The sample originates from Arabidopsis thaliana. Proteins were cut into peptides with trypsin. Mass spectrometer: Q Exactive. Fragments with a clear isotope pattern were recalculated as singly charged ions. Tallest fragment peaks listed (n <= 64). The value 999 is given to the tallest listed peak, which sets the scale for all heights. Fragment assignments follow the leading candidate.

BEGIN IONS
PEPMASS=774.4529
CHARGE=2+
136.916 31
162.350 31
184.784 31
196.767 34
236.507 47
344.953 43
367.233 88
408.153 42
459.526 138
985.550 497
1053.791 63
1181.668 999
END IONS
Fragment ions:
mz,ion
1181.67,y10
985.55,y8
367.23,b4
Potential peptides: {"VPGLPVPIENMILR": "60%"}
Observed mass: 1546.891 Da